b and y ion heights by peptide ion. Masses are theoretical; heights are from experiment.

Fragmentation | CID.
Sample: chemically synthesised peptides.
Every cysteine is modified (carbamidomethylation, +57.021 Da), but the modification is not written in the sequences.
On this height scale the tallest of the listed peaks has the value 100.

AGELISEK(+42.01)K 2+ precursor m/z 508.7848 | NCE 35
147.113 2 y1
258.108 12 b3
317.218 9 y2
371.193 29 b4
435.732 7 b8(2+)
444.755 7 y7(2+)
446.261 15 y3
473.266 6 y8(2+)
484.277 40 b5
533.293 100 y4
571.309 7 b6
646.377 52 y5
700.351 4 b7
759.461 20 y6
870.457 13 b8
888.504 4 y7

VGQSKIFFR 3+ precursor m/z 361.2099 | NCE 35
157.097 5 b2
235.132 2 y3(2+)
285.156 2 b3
291.674 4 y4(2+)
307.187 2 b6(2+)
322.187 4 y2
355.721 6 y5(2+)
399.237 10 y6(2+)
454.255 6 b8(2+)
463.266 18 y7(2+)
469.256 8 y3
491.777 100 y8(2+)
500.283 2 b5
582.340 2 y4

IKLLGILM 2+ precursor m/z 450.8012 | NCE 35
150.058 33 y1
242.186 20 b2
263.142 85 y2
355.270 12 b3
376.226 16 y3
394.259 3 y7(2+)
433.248 92 y4
468.354 59 b4
525.376 5 b5
546.332 7 y5
638.460 99 b6
659.416 35 y6
751.544 100 b7
787.511 14 y7

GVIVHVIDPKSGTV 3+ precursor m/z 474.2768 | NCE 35
157.097 6 b2
270.181 3 b3
294.671 6 y6(2+)
352.185 3 y7(2+)
359.734 4 b7(2+)
417.248 10 b8(2+)
458.261 1 y9(2+)
465.774 2 b9(2+)
526.790 5 y10(2+)
576.325 32 y11(2+)
588.335 14 y6
605.377 3 b6
632.867 100 y12(2+)
652.372 13 b13(2+)
703.362 9 y7
718.461 2 b7
816.446 1 y8
833.488 3 b8